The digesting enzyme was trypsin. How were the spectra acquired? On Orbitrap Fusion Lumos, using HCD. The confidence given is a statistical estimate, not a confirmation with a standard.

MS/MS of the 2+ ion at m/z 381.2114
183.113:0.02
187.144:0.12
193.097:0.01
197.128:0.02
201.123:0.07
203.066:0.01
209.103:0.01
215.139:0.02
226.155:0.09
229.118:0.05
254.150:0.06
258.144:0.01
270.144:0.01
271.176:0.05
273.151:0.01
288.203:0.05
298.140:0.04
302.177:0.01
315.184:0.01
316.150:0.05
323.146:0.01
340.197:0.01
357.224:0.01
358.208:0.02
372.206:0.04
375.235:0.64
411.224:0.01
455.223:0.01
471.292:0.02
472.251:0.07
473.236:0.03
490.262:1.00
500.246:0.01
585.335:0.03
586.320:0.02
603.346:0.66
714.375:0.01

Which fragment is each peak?
288.20 is y2; 375.24 is y3; 490.26 is y4; 603.35 is y5; 302.18 is y5^2; 271.18 is y2-17; 357.22 is y3-18; 358.21 is y3-17; 472.25 is y4-18; 473.24 is y4-17; 585.34 is y5-18; 586.32 is y5-17; 254.15 is b3-18; 372.21 is precursor-18^2; 183.11 is int. SL-18; 187.14 is int. TL-28; 197.13 is int. TL-18; 201.12 is int. SL; 203.07 is int. DS; 215.14 is int. TL; 229.12 is int. LD; 298.14 is int. LDS-18; 316.15 is int. LDS

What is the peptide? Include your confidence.
GTLDSLR
Probability correct: 99%

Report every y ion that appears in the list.
y2, y3, y4 and y5.

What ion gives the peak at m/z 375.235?
m/z 375.235 is identified as y3, representing the last 3 residues (SLR), charge 1+.